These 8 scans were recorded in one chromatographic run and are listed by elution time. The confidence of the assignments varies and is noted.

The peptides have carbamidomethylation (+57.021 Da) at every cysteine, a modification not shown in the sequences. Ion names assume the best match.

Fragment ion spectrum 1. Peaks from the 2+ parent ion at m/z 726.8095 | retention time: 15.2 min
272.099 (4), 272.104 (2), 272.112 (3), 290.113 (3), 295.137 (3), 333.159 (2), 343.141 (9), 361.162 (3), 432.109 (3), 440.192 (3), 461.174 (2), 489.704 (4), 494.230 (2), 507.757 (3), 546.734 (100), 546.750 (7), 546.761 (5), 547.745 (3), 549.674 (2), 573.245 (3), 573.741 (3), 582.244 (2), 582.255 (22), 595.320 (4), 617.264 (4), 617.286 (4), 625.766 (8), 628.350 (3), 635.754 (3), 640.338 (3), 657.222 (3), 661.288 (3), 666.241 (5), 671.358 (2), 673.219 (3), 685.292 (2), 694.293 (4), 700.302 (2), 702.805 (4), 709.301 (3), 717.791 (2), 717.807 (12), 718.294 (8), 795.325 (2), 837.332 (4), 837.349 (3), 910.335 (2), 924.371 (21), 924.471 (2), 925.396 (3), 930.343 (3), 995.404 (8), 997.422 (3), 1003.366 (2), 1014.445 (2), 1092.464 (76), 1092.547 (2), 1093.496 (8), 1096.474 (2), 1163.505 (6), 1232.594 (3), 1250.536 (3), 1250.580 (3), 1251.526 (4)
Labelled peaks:
837.332  y_7
924.371  y_8
995.404  y_9
1092.464  y_10
546.734  y_10^2+
1163.505  y_11
582.255  y_11^2+
1250.536  y_12
625.766  y_12^2+
661.288  y_13^2+
290.113  b_3
1003.366  b_10
489.704  y_9-NH3^2+
573.245  y_11-H2O^2+
573.741  y_11-NH3^2+
617.264  y_12-NH3^2+
272.104  b_3-H2O
343.141  b_4-H2O
440.192  b_5-H2O
717.807  parent-H2O^2+
718.294  parent-NH3^2+
First choice: MASAPASY(ph)GSTTTK (confidence 0.98)
Modified residues: phosphorylation on Y8; Molecular formula: C57H94N15O25PS; Bonds covered: 8 of 13; Protein: Sec1 family domain-containing protein 1 (SCFD1, Q8WVM8); Protein's organism: Homo sapiens

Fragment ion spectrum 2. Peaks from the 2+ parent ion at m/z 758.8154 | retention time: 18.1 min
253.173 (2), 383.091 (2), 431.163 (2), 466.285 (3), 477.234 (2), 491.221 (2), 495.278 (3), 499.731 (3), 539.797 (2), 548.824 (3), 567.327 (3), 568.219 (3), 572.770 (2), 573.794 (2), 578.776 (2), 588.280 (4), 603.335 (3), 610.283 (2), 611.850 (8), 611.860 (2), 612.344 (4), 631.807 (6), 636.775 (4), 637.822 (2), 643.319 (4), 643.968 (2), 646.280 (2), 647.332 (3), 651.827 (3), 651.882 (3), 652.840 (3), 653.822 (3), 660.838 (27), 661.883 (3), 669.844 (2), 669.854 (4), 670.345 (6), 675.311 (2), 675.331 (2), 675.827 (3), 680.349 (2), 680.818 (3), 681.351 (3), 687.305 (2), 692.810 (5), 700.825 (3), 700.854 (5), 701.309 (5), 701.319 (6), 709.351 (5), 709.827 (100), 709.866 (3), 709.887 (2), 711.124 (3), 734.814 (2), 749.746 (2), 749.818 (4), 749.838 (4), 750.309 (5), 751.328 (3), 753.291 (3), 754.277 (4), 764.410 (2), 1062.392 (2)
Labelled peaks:
680.349  y_5
588.280  y_9^2+
631.807  y_10^2+
675.311  y_11^2+
1062.392  b_9-H3PO4
636.775  b_11-H3PO4^2+
709.827  parent-H3PO4^2+
749.818  parent-H2O^2+
750.309  parent-NH3^2+
First choice: S(ph)SSS(ph)KLSRS(ph)PLK (confidence 0.40); else S(ph)SSSKLS(ph)RS(ph)PLK (confidence 0.25); else S(ph)SS(ph)SKLSRS(ph)PLK (confidence 0.05)

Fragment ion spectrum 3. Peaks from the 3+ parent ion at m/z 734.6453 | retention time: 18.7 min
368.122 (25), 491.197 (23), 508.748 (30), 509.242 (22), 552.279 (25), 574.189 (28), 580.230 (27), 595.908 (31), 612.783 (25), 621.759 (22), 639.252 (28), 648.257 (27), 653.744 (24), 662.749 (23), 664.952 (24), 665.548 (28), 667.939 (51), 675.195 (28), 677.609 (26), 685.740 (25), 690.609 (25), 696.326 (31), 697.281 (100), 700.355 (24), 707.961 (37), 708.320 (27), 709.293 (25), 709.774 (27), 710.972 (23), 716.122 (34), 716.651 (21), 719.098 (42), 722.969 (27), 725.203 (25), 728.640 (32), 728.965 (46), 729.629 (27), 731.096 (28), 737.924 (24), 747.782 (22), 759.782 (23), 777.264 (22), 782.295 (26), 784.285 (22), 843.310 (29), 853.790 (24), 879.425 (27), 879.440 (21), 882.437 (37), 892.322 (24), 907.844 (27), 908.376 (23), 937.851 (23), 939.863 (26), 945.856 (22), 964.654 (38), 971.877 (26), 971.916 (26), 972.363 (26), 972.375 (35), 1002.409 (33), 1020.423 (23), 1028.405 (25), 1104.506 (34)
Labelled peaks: no assignments
First choice: no peptide assigned

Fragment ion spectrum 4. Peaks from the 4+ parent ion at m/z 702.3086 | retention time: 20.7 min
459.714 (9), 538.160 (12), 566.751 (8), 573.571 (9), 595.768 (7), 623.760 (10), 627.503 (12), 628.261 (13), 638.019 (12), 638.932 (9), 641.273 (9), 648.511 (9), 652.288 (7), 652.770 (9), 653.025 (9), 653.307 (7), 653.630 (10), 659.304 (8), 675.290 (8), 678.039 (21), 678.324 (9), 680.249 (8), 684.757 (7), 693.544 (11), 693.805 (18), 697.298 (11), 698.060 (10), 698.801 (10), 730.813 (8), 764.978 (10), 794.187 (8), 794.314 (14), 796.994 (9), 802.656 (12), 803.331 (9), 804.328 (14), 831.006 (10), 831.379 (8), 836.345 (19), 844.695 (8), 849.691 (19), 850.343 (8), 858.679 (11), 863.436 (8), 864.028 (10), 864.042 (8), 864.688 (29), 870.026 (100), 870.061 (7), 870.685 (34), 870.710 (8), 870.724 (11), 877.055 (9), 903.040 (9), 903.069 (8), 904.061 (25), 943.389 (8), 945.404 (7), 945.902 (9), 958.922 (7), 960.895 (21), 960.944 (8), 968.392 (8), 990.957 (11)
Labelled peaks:
675.290  y_4
804.328  y_5
960.895  y_14^2+
802.656  y_17^3+
836.345  y_18^3+
870.026  y_19^3+
652.770  y_19^4+
903.040  y_20^3+
945.404  b_15^2+
698.060  parent-NH3^4+
653.025  y_19^4+ 13C
945.902  b_15^2+ 13C
First choice: VVTTNY(ph)KPVANHQY(ph)NIEY(ph)ERK (confidence 0.25)

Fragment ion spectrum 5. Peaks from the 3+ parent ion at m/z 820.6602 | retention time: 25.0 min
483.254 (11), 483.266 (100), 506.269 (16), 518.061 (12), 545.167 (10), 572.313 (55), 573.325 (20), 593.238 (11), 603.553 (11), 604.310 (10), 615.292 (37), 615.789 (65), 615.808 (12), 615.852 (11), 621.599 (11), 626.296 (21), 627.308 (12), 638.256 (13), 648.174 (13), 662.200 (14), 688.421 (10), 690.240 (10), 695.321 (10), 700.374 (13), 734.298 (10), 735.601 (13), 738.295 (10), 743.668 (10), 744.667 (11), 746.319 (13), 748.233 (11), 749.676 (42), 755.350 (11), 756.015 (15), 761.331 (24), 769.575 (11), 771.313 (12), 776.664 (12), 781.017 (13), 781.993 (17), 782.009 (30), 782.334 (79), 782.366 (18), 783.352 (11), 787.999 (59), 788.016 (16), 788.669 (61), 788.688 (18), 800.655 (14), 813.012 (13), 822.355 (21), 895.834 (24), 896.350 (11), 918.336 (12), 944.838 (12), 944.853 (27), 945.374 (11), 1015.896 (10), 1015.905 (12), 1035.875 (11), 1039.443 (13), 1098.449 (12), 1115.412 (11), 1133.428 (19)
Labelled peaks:
572.313  y_6
700.374  y_7
483.266  y_10^2+
615.292  y_12^2+
1015.905  y_19^2+
626.296  b_5
748.233  b_12^2+
944.838  b_16^2+
695.321  b_6-H2O
1133.428  b_10-H3PO4
895.834  b_16-H3PO4^2+
787.999  parent-H3PO4^3+
First choice: EHYPVSS(ph)PSS(ph)PS(ph)PPAQPGGVSR (confidence 0.25); else EHYPVS(ph)S(ph)PSSPS(ph)PPAQPGGVSR (confidence 0.20); else EHYPVS(ph)SPSS(ph)PS(ph)PPAQPGGVSR (confidence 0.10); else EHYPVSS(ph)PS(ph)SPS(ph)PPAQPGGVSR (confidence 0.10)

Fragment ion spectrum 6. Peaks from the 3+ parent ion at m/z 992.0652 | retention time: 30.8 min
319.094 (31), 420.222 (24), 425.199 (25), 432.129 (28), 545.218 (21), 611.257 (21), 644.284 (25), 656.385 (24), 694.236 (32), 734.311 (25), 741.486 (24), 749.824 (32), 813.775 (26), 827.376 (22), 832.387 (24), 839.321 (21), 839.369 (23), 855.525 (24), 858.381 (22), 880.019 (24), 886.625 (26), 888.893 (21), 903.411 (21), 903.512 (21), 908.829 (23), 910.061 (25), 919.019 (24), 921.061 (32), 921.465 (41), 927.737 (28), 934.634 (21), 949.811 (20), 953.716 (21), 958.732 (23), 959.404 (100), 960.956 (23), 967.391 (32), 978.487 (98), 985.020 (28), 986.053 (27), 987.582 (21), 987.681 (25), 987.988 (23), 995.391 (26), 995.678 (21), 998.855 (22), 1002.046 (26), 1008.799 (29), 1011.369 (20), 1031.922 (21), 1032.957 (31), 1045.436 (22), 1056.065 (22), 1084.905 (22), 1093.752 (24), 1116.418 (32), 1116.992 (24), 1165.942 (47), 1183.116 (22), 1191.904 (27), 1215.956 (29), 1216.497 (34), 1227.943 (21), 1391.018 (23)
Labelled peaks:
420.222  y_4
921.465  y_9
978.487  y_10
832.387  y_16^2+
1391.018  b_25-NH3^2+
958.732  parent-H3PO4^3+
First choice: CTHSENY(ph)YSSDPMDQVGDSTVVGTSR picked at isotope +2 (confidence 0.20); else CTHSENYY(ph)SSDPMDQVGDSTVVGTSR picked at isotope +2 (confidence 0.15); else CTHS(ph)ENYYSSDPMDQVGDSTVVGTSR picked at isotope +2 (confidence 0.10)

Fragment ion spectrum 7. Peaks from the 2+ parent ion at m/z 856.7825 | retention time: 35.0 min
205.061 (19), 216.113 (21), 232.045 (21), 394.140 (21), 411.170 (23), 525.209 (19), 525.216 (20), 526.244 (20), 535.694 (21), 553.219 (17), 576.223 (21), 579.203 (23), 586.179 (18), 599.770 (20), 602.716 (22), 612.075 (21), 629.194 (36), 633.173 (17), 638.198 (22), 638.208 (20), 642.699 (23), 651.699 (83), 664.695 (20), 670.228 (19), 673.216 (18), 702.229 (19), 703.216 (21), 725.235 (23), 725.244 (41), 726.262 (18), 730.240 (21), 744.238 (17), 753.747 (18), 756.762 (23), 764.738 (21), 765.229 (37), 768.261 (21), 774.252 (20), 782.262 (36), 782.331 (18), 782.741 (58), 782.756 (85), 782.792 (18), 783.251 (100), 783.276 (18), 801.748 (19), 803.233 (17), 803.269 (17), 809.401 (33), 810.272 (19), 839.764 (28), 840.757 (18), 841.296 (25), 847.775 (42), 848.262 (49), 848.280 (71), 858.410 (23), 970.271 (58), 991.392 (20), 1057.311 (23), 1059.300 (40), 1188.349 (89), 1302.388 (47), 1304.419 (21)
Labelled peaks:
411.170  y_3
525.216  y_4
670.228  b_7
970.271  b_9
1057.311  b_10
1188.349  b_11
1302.388  b_12
651.699  b_12^2+
725.235  b_13^2+
782.262  b_14^2+
394.140  y_3-NH3
726.262  y_6-NH3
642.699  b_12-H2O^2+
847.775  parent-H2O^2+
848.262  parent-NH3^2+
848.280  parent-H2O^2+ 13C
First choice: GGHMDDGGY(ph)SMNFNM (confidence 0.99)
Modified residues: phosphorylation on Y9; Molecular formula: C66H94N19O27PS3; Bonds covered: 7 of 14

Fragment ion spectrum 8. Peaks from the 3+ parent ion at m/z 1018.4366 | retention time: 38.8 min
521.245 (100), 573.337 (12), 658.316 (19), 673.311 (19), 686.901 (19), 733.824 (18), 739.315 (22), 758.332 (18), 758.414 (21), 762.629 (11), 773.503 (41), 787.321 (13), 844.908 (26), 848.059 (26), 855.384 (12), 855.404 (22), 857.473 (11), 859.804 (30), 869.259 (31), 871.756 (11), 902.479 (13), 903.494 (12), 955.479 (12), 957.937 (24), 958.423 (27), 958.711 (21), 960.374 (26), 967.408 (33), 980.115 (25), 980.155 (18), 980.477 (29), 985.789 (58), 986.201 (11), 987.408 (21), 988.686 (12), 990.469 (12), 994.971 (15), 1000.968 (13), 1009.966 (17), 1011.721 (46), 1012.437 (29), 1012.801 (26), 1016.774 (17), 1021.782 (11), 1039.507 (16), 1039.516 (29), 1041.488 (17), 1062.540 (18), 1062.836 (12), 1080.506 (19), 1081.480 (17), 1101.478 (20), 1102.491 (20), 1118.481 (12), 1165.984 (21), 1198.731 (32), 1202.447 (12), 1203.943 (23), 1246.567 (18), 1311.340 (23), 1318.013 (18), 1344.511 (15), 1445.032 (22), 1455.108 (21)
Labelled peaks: no assignments
First choice: unknown

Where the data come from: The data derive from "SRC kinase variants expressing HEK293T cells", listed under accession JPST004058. The sample is from Homo sapiens. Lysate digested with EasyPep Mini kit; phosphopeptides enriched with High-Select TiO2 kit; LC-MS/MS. The sample: strain: HEK293T; material: cell lysate; extract: TiO2 phosphopeptide enrichment. The protease used was trypsin.